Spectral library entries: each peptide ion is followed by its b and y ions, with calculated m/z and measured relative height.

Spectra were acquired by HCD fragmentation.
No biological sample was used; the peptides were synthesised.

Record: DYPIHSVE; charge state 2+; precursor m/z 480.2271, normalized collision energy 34
148.060 [1000] y1,
247.129 [80] y2,
279.098 [200] b2,
334.161 [40] y3,
341.182 [750] y6(2+),
376.150 [30] b3,
471.220 [660] y4,
584.304 [90] y5,
626.293 [20] b5,
681.357 [620] y6,
713.325 [30] b6

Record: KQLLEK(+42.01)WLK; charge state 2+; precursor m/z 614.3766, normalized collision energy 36
147.113 [439] y1,
257.161 [211] b2,
260.197 [316] y2,
370.245 [193] b3,
391.742 [18] b6(2+),
446.276 [544] y3,
483.329 [70] b4,
541.324 [140] b8(2+),
612.372 [105] b5,
616.382 [527] y4,
745.424 [456] y5,
782.477 [281] b6,
858.508 [614] y6,
968.556 [158] b7,
971.592 [1000] y7,
1081.641 [158] b8,
1099.651 [333] y8

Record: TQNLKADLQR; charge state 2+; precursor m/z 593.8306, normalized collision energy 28
175.119 [174] y1,
230.114 [783] b2,
303.178 [87] y2,
344.156 [522] b3,
365.714 [43] y6(2+),
416.262 [478] y3,
457.241 [261] b4,
479.277 [739] y8(2+),
531.289 [261] y4,
543.307 [217] y9(2+),
602.326 [1000] y5,
656.373 [87] b6,
730.421 [957] y6,
771.400 [217] b7,
843.505 [391] y7,
957.548 [870] y8,
1012.542 [43] b9

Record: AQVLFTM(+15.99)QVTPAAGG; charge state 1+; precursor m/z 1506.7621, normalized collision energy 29
200.103 [80] b2,
299.171 [240] b3,
372.188 [410] y5,
412.255 [160] b4,
473.235 [300] y6,
559.324 [200] b5,
660.372 [300] b6,
700.362 [100] y8,
807.407 [340] b7,
847.398 [130] y9,
935.466 [680] b8,
1034.534 [1000] b9,
1135.582 [670] b10

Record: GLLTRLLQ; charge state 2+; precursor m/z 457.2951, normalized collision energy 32
147.076 [330] y1,
171.113 [160] b2,
260.160 [70] y2,
284.197 [30] b3,
372.242 [30] y6(2+),
385.245 [10] b4,
529.346 [130] y4,
541.346 [130] b5,
630.393 [790] y5,
654.430 [130] b6,
743.477 [1000] y6,
767.514 [180] b7